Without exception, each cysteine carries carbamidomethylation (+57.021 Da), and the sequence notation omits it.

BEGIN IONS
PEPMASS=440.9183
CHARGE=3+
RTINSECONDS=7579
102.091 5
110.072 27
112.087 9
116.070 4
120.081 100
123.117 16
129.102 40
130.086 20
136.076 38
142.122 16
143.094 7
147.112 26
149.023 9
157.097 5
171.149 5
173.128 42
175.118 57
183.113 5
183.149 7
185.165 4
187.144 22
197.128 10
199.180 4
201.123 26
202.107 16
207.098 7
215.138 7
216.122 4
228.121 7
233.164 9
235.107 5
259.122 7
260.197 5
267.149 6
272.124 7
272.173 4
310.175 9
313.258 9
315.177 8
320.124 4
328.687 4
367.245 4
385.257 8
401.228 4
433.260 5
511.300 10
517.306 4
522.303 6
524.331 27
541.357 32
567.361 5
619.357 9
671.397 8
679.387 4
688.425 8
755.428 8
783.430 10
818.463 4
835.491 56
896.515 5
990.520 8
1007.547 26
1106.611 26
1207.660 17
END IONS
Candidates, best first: {"ITVGDFFPLRR": "99%"}
Modified residues: none | Elemental formula: C62H97N17O15 | Monoisotopic mass: 1319.7350 Da | Precursor mass error: -1.5 ppm | Bond coverage: 8 of 10 | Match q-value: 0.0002 | Taxon: Schistosoma mansoni | Neutral mass: 1319.733 Da | Residues the ladder does not order: G4-D5, P8-L9
Annotated peaks: 112.087 -> Imm-R-NH3; 120.081 -> Imm-F; 129.102 -> int. VG-CO; 157.097 -> int. VG; 173.128 -> int. TV-CO; 175.118 -> y_1; 183.113 -> int. TV-H2O; 187.144 -> a_2; 197.128 -> b_2-H2O; 201.123 -> int. TV; 215.138 -> b_2; 272.124 -> int. VGD; 320.124 -> int. GDF; 367.245 -> int. PLR; 524.331 -> y_4-NH3; 541.357 -> y_4; 671.397 -> y_5-NH3; 688.425 -> y_5; 818.463 -> y_6-NH3; 835.491 -> y_6; 990.520 -> b_9; 1007.547 -> y_8; 1106.611 -> y_9; 1207.660 -> y_10

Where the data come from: The specimen is from Schistosoma mansoni. Conditions of this sample: material: male head; time: adult, 45 days after mouse infection; sex: male. Digestion enzyme: trypsin.